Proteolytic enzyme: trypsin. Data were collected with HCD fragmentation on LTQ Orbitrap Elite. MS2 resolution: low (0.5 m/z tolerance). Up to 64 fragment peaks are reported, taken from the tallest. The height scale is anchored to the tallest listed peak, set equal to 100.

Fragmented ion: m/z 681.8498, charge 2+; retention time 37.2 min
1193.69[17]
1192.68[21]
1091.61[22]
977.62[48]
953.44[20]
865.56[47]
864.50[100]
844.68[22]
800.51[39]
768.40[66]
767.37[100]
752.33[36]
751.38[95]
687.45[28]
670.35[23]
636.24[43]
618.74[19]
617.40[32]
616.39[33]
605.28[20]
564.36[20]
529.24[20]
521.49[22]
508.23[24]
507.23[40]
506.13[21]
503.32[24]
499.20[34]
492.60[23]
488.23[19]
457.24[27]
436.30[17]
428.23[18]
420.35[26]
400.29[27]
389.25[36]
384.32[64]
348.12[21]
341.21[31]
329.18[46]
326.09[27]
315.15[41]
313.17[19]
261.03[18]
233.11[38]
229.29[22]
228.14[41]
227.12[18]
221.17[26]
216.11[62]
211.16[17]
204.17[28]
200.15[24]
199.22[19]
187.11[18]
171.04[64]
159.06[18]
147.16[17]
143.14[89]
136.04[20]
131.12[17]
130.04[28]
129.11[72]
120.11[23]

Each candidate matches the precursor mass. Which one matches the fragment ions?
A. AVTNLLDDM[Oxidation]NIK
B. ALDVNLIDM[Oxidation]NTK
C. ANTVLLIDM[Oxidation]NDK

It is A, AVTNLLDDM[Oxidation]NIK. Per candidate, the matched b and y ions number 10 for A, 1 for B and 5 for C.

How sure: 99%
Matched peaks: y1-H2O = 129.11, a2 = 143.14, y1 = 147.16, b2 = 171.04, b5 = 499.20, y4-H2O = 503.32, y4 = 521.49, y5 = 636.24, y6 = 751.38, y6 isotope = 752.33, y7 = 864.50, y7 isotope = 865.56, y8 = 977.62, y9 = 1091.61, y10 = 1192.68, y10 isotope = 1193.69